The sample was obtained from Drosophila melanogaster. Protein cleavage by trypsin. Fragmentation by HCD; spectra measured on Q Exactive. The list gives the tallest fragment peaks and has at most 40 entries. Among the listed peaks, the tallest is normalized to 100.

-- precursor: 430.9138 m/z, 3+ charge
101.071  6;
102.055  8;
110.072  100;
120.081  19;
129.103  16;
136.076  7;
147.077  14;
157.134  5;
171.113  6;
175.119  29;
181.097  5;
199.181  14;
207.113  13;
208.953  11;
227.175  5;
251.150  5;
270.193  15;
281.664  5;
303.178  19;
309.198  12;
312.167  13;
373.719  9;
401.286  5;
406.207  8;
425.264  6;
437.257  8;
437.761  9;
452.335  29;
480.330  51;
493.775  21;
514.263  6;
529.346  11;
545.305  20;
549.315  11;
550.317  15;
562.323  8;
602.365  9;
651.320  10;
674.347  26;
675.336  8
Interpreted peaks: 175.12: y1 +R, 303.18: y2 +Q, 545.31: y4 +LE, 674.35: y5 +E, 406.21: y6²⁺ +H, 270.19: b2 +RI, 480.33: b4 +PL, 309.20: b5²⁺ +H, 373.72: b6²⁺ +E, 452.34: a4, 251.15: LH internal, 101.07: imm Q, 102.06: imm E, 110.07: imm H
Candidate: RIPLHELEQR
Confidence in the match: confident, 99%
Runners-up: n/a
Formula: C56H95N19O16
Monoisotopic mass: 1289.7204 Da
Error: -0.7 ppm
Bond coverage: 6 of 9
Protein: Mitochondrial-processing peptidase subunit beta (UQCR-C1, Q9VFF0)
Position in protein: 413-422